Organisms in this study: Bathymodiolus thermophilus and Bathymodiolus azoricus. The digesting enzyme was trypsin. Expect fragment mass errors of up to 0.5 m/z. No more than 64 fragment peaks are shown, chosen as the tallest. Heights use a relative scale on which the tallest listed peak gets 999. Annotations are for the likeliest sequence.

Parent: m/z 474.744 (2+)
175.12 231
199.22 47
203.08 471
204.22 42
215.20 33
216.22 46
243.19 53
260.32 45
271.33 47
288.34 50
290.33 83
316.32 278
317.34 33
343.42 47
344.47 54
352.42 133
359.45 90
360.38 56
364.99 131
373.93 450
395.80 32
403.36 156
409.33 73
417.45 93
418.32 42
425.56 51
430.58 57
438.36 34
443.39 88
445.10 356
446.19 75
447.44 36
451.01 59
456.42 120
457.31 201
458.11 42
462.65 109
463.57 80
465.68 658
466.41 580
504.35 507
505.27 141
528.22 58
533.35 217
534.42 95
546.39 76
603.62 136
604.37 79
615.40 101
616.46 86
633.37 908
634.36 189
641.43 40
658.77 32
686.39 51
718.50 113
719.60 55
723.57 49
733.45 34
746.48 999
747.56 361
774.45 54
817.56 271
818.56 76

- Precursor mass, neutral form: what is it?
  In daltons, 947.473, from (m/z − 1.00728) × 2.

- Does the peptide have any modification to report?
  Negative.

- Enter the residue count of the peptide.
  8 amino acid residues.

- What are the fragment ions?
  290.33 y2 +DR; 403.36 y3 +I; 504.35 y4 +T; 633.37 y5 +E; 746.48 y6 +I; 373.93 y6(2+); 817.56 y7 +A; 203.08 b2 +MA; 316.32 b3 +I; 445.10 b4 +E; 546.39 b5 +T; 774.45 b7 +ID; 615.40 y5-H2O; 528.22 b5-H2O; 641.43 b6-H2O; 288.34 a3; 175.12 y1 or a2; 465.68 prec-H2O(2+); 446.19 b4 isotope; 505.27 y4 isotope; 634.36 y5 isotope; 747.56 y6 isotope; 818.56 y7 isotope

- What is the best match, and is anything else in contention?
  MAIETIDR (prob. 99%)

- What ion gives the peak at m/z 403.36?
  The ion at m/z 403.36 is y3, corresponding to the last 3 residues (IDR), charge 1+.

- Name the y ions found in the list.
  y2, y3, y4, y5, y6 and y7.

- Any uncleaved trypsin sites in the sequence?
  None were missed.

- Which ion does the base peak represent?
  The signal at m/z 746.48 corresponds to y6, namely the last 6 residues (IETIDR), charge 1+.